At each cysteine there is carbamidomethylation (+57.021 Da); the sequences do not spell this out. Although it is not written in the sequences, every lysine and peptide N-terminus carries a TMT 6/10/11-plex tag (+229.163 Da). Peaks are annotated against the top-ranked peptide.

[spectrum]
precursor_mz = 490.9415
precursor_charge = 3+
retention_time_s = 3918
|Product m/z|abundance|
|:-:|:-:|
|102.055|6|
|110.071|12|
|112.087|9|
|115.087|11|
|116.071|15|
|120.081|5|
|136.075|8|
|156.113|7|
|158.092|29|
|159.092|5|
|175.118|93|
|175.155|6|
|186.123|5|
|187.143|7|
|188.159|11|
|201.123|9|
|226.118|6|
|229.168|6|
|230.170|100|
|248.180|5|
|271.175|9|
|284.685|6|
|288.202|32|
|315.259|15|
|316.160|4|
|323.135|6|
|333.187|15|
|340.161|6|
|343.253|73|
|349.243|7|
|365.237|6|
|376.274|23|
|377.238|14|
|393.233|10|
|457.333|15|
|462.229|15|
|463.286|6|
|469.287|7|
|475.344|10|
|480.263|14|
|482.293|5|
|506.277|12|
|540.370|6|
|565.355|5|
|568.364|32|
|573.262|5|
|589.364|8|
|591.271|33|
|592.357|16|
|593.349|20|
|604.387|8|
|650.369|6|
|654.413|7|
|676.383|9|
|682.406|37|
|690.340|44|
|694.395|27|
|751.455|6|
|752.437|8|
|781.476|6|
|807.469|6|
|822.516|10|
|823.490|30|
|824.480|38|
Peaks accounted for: E immonium 102.055, R-NH3 immonium 112.087, y1-NH3 158.092, y1 175.118, intact tag 230.170, a1 315.259, y3-NH3 316.160, y3 333.187, PQN internal 340.161, b1 343.253, y4 462.229, a3 540.370, b3 568.364, y5-H2O 573.262, y5 591.271, a4 654.413, b4 682.406, y6 690.340, b5 781.476
Ranked matches:
1. LPQNVVEESAR [99%]
Chemical formula: C60[13C]4H108N17[15N]O21
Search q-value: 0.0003
From protein: Alpha-2-macroglobulin (A2M, A0ABI7YCN6)
Protein positions: 925-935
Measured neutral mass: 1469.803 Da

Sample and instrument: Organism(s): Felis catus. The proteins were cleaved with trypsin. These spectra were measured on Q Exactive.